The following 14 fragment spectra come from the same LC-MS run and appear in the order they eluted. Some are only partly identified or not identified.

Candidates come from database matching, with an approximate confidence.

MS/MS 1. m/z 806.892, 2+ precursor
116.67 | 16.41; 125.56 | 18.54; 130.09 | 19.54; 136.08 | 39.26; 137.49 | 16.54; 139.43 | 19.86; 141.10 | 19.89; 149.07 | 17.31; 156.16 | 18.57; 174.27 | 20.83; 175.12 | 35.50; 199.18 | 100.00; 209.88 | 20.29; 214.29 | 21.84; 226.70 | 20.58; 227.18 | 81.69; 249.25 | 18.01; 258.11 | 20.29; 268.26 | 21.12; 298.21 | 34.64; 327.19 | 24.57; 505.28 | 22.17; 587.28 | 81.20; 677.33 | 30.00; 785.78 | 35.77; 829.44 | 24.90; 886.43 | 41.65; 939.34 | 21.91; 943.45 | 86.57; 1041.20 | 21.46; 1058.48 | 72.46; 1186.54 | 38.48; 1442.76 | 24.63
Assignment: no confident match

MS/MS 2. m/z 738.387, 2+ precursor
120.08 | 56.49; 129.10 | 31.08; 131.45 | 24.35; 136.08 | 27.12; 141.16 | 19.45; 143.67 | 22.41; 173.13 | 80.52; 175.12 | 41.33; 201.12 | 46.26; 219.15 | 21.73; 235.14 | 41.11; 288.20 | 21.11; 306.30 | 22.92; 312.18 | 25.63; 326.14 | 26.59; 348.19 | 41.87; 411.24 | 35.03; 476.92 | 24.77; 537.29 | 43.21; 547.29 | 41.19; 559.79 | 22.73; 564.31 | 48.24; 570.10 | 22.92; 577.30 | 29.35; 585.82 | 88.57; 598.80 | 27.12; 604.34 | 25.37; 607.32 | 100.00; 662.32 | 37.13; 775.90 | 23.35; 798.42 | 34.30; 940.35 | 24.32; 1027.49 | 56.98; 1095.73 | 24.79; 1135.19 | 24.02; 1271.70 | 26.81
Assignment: unknown

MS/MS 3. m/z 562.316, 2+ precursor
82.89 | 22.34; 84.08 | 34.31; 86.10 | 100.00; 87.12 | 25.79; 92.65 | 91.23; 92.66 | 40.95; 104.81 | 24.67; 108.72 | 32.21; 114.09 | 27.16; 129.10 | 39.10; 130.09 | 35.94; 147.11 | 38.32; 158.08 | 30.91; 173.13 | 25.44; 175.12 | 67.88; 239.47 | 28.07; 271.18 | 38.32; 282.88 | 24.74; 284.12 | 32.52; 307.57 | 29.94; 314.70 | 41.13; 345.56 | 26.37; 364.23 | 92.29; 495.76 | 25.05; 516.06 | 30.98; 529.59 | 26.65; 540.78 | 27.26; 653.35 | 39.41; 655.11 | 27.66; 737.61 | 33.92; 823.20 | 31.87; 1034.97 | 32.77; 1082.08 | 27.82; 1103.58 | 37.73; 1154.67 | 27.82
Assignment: unassigned

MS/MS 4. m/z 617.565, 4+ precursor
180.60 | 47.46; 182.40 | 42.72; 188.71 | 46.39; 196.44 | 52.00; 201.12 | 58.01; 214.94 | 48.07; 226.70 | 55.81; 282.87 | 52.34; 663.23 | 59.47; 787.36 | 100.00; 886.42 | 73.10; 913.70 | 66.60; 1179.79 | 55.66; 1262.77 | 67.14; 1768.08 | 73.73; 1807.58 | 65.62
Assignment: no peptide assigned

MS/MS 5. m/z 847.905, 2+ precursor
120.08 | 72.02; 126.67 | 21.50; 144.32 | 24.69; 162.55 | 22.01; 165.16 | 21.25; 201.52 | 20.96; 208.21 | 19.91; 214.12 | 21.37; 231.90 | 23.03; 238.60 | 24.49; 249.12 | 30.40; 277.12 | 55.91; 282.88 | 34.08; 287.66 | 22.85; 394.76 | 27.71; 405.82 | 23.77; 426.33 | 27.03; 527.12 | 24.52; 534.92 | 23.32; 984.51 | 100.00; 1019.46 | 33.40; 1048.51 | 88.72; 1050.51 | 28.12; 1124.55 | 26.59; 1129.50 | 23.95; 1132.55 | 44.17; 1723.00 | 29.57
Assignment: unassigned

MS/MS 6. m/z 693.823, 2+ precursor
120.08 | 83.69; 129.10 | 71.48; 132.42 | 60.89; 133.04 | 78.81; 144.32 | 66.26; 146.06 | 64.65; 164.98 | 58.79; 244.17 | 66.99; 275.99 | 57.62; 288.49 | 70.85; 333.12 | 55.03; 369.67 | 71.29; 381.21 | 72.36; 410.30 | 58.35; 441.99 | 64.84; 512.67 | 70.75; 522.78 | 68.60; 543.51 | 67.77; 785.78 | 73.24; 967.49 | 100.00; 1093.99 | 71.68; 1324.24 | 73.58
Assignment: no confident match

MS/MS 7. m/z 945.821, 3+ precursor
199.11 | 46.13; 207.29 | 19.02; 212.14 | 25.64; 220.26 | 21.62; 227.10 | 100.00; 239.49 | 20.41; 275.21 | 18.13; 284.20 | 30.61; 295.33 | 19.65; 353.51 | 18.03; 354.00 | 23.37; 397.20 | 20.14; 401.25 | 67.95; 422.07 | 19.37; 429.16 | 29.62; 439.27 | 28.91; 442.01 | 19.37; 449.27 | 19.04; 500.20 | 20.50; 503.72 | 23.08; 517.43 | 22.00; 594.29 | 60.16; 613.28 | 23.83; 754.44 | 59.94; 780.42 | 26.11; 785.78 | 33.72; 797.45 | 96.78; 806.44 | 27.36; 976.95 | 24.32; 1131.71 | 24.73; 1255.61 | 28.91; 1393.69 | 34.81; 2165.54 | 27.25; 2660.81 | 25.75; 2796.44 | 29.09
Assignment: no reliable match

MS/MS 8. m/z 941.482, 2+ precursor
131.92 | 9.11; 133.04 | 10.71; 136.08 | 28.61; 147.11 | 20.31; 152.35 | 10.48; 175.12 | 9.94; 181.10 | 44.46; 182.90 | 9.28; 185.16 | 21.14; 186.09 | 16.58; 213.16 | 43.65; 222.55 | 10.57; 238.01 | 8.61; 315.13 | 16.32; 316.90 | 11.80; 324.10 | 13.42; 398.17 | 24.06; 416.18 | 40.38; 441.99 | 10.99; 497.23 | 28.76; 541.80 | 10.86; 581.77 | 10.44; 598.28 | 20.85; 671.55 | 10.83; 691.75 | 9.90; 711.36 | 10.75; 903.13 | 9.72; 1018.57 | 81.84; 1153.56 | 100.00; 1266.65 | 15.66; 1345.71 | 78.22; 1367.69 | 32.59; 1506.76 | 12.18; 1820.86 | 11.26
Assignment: not identified

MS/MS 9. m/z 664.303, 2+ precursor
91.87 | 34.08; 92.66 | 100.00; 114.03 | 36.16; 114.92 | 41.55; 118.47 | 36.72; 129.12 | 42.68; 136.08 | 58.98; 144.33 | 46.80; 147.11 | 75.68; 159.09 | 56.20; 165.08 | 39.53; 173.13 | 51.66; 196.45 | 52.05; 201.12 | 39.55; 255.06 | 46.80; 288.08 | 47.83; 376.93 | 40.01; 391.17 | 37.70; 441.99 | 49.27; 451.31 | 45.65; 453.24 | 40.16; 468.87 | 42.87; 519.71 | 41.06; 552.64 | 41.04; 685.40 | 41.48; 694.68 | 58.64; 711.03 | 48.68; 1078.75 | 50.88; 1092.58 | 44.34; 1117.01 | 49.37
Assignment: no reliable match

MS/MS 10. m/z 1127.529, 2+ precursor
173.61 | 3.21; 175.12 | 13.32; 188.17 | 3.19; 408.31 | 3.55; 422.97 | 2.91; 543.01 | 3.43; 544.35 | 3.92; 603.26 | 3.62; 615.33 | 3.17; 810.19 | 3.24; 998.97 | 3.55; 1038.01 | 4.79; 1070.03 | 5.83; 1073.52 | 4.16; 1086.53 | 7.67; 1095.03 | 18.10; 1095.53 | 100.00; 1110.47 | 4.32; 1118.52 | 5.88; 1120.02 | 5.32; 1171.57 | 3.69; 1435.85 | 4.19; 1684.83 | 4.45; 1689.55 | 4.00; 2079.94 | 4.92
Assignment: no confident match

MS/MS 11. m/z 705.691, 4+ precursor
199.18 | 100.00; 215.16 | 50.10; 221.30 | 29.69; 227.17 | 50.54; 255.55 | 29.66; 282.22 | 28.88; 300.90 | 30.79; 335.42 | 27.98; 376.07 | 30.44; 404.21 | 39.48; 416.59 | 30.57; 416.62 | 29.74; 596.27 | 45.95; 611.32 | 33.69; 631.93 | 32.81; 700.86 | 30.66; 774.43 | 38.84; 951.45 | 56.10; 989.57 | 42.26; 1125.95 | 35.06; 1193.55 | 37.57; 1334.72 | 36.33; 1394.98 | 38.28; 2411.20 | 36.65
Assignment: no reliable match

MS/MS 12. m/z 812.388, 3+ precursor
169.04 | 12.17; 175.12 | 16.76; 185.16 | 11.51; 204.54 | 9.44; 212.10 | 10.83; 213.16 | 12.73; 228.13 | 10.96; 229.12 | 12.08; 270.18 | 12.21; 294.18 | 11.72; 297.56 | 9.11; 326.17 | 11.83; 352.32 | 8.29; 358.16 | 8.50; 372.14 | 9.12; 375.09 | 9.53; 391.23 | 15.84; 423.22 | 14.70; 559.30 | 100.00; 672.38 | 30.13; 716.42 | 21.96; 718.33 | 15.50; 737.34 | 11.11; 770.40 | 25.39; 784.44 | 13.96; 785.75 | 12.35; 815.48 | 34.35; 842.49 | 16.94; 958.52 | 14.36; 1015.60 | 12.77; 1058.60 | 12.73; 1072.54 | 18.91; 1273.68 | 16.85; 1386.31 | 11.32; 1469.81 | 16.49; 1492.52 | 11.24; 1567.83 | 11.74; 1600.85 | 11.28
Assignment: no reliable match
Several fragments fit a peptide of similar m/z: ITQLENAPPPVEESIVVEEVLK/3 at m/z 811.78, with y6 (716.42) | b7 (770.40) | y7 (815.48) | y9 (1015.60) | y11 (1273.68) | y13 (1469.81)

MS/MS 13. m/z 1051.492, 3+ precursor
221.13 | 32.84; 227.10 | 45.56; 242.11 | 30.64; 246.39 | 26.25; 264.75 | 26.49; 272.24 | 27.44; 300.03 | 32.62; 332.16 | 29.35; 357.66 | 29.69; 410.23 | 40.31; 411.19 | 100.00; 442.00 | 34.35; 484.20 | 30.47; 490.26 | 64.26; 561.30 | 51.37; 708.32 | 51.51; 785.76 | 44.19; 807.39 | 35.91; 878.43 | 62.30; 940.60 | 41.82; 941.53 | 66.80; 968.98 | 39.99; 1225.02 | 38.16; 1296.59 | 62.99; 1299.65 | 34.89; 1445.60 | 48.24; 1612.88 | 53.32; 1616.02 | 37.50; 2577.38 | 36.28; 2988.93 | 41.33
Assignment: not identified

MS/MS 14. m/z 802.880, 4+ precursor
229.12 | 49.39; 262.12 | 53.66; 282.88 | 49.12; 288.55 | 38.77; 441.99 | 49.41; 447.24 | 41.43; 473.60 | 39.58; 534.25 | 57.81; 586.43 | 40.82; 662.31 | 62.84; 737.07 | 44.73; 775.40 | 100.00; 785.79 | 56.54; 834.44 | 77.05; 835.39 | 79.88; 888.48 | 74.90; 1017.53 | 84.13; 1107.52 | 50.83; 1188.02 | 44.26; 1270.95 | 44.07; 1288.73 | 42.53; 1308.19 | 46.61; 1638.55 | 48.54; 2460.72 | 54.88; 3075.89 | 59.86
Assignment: unassigned
Several fragments fit a peptide of similar m/z: DLSATESQLQDAQELLQEETR/3 at m/z 802.05, with b2 (229.12) | y4 (534.25) | y5 (662.31) | y6 (775.40) | y7 (888.48) | y8 (1017.53)

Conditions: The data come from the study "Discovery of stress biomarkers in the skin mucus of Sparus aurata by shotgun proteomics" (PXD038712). Taxonomy: Sparus aurata. Recorded for this sample: material: skin mucus; treatment: hypoxia. Peptides were produced with trypsin as the protease. Mass spectrometer: Q Exactive.